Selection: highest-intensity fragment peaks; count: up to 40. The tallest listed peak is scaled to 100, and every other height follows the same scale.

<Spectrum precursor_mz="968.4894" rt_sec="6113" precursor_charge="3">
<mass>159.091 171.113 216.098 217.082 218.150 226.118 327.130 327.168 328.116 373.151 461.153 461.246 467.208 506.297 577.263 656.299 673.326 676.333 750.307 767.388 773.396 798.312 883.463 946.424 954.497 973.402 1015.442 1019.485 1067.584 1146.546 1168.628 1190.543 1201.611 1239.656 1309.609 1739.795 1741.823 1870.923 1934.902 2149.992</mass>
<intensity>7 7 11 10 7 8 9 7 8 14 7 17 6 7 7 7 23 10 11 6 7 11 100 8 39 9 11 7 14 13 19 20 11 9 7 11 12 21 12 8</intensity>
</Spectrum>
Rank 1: FTGSQNDPVSLYLNQATLAPLPDQASR (very likely)
Formula: C127H199N35O43 | Monoisotopic mass: 2902.4461 Da | Precursor mass error: +0.1 ppm | Intensity explained: 55% | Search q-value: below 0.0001 | Residues the ladder does not order: F1-D7, P8-V9, S10-L11, L13-Q15, P20-L21, P22-D23, Q24-R27
Peaks accounted for:
ion	m/z
y4	461.25
y6	673.33
y8	883.46
y9	954.50
y10	1067.58
y11	1168.63
y12	1239.66
b7	750.31
b9	946.42
b11	1146.55
b12	1309.61
y6-NH3	656.30
b10-H2O	1015.44
internal SQ	216.10
internal NDP	327.13

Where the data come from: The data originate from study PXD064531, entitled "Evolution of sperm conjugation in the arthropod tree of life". Conditions of this sample: organism: Cuerna striata; material: spermatostyles (pooled from several males); extract: SDS-PAGE gel slice, in-gel tryptic digest; fraction: gel slice 2. Protease used: trypsin. Acquisition was done on Orbitrap Fusion Lumos.